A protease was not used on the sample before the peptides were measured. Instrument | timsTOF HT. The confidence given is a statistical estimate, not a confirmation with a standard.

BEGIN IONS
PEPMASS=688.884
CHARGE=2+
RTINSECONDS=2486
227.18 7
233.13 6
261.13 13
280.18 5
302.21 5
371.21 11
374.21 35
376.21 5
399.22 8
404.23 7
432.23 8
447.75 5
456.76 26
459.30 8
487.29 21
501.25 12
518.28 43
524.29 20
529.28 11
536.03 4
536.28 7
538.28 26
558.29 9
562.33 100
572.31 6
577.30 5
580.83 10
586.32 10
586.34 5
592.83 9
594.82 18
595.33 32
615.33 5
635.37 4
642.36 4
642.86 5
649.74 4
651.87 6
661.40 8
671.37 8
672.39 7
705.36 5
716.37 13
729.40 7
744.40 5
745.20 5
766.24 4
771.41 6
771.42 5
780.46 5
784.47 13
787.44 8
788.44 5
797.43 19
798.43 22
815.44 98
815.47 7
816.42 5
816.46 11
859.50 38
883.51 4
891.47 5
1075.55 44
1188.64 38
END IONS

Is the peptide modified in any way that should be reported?
No modification to report.

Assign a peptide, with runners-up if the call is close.
1. NKQFPTVPYLLG | confident

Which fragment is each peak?
227.18 [int(LL)], 233.13 [int(PY-CO)], 261.13 [int(PY)], 302.21 [y3], 371.21 [b3], 374.21 [int(PYL)], 399.22 [b7-H2O^2], 404.23 [int(KQF)], 447.75 [b8-H2O^2], 456.76 [b8^2], 501.25 [b4-NH3], 518.28 [b4], 529.28 [b9-H2O^2], 538.28 [b9^2], 558.29 [int(PTVPY)], 562.33 [y5], 586.32 [b10-NH3^2], 594.82 [b10^2], 615.33 [b5], 642.36 [b11-H2O^2], 642.86 [b11-NH3^2], 661.40 [y6], 716.37 [b6], 797.43 [b7-H2O], 798.43 [b7-NH3], 815.44 [b7], 859.50 [y8], 1075.55 [b9], 1188.64 [b10]

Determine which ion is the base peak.
At m/z 562.33: y5, corresponding to the last 5 residues (PYLLG), charge 1+.

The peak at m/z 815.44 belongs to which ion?
m/z 815.44 corresponds to b7, i.e. the first 7 residues (NKQFPTV), charge 1+.

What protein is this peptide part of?
Carboxylesterase 3A (Ces3a, Q63880), residues 331 to 342.